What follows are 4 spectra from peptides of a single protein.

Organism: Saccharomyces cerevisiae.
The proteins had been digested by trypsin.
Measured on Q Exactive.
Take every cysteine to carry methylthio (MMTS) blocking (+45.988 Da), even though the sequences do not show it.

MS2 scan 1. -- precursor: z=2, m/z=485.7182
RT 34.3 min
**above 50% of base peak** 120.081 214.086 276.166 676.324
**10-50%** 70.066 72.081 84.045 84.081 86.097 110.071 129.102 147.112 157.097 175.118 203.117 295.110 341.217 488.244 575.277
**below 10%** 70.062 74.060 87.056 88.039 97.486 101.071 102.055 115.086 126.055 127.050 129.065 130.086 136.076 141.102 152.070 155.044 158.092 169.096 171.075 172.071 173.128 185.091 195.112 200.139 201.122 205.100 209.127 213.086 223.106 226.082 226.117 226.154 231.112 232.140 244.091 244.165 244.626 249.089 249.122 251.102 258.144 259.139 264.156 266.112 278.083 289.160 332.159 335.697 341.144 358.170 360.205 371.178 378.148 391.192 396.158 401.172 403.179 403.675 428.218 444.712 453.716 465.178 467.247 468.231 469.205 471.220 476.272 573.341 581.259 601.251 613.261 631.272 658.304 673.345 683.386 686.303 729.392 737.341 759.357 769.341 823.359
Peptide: FM(ox)TSPDTR, almost certain
Fragment ions:
y2	276.17
imm. F	120.08
y6	676.32
imm. P	70.07
y5	575.28
b2	295.11
y4	488.24
y1	175.12
int(SP-CO)	157.10
b2-CH4SO	231.11
imm. T	74.06
y7-CH4SO	759.36
int(SP)	185.09
y4++	244.63
b3-CH4SO	332.16
y4-NH3	471.22
p-CH4SO++	453.72
int(M(ox)T)	249.09
y7	823.36
imm. D	88.04
b6-CH4SO	631.27
int(PD)	213.09
b3-H2O	378.15
y2-NH3	259.14
b3	396.16
y3	391.19
y7-H2O++	403.18
y1-NH3	158.09
b4-H2O	465.18

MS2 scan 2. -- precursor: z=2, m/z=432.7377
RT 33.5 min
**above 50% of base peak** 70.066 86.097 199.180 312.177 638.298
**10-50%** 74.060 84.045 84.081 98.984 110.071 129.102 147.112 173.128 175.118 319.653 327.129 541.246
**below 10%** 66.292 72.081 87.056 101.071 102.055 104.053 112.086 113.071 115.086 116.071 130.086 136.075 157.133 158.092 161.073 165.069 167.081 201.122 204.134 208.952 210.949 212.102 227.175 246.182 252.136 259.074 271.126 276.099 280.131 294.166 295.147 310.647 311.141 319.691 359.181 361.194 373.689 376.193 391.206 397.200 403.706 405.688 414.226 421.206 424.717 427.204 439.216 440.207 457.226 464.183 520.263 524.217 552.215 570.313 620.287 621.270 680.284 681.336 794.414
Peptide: LLPNDHR, almost certain
Fragment ions:
imm. L/I	86.10
a2	199.18
y2	312.18
y5	638.30
imm. P	70.07
y5++	319.65
y1	175.12
y4	541.25
int(PND)	327.13
imm. H	110.07
b2	227.18
int(PN)	212.10
y3	427.20
y5-NH3++	311.14
y5-NH3	621.27
y5-H2O++	310.65
y2-H2O	294.17
y1-NH3	158.09
y6++	376.19
y4-NH3	524.22
y5-H2O	620.29
imm. R-NH3	112.09
imm. N	87.06
y2-NH3	295.15
y4++	271.13

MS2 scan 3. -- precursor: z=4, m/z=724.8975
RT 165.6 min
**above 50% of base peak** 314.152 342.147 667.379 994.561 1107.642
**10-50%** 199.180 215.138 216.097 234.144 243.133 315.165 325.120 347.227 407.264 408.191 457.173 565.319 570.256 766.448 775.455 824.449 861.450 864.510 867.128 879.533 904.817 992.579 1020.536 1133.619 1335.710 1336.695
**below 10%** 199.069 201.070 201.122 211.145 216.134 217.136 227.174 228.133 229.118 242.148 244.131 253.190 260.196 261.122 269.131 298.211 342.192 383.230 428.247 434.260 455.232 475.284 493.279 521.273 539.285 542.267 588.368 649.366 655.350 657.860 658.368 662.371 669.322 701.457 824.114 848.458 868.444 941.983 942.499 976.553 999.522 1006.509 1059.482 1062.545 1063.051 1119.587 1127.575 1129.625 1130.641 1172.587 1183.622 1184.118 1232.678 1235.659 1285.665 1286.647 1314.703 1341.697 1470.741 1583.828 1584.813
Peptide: ALLESDESLRELLLNAHQYLIQLSK, almost certain
Fragment ions:
y8	992.58
y2	234.14
y3	347.23
y22+++	867.13
y23+++	904.82
y21+++ iso1	824.45
y7	864.51
y9++	565.32
b3	298.21
y5	588.37
y4	475.28
y20-NH3++ iso1	1184.12
y21+++	824.11
y6	701.46
y11++ iso1	658.37
y21++	1235.66
y20-NH3++	1183.62
y9	1129.63
y11++	657.86
y11	1314.70
y2-H2O	216.13

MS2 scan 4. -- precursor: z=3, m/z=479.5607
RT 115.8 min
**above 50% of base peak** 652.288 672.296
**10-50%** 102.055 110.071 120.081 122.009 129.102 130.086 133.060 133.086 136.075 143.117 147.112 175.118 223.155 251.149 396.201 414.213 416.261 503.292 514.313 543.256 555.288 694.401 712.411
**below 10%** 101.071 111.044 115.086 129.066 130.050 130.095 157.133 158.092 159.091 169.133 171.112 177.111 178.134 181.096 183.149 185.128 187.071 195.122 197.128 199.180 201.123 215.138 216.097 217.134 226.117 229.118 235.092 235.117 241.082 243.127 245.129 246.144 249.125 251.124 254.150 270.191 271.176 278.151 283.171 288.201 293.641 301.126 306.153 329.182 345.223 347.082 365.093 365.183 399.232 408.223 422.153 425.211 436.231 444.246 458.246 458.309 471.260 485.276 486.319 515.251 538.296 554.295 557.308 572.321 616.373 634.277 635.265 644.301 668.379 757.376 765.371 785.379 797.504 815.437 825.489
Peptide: HIYEEICSQLR, almost certain
Fragment ions:
y5	652.29
b5	672.30
b2	251.15
y4	503.29
imm. H	110.07
a2	223.16
b4	543.26
imm. E	102.06
imm. Y	136.08
y1	175.12
y3	416.26
b3-H2O	396.20
b3	414.21
a5	644.30
b6	785.38
y2	288.20
imm. Q	101.07
y6	765.37
y3-NH3	399.23
y2-NH3	271.18
y1-NH3	158.09
int(SQ)	216.10
int(CSQ)	365.09
y5-H2O	634.28
y5-NH3	635.27
int(YEE)	422.15
int(CSQ-H2O)	347.08
int(SQL)	329.18
y2-H2O	270.19

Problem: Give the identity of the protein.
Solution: Exportin-1 (CRM1, P30822).

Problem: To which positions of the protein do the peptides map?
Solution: LLPNDHR (81-87), FMTSPDTR (242-249), ALLESDESLRELLLNAHQYLIQLSK (328-352), HIYEEICSQLR (418-428).

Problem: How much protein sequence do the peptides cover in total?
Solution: Together they cover 51 out of 1084 residues (5%).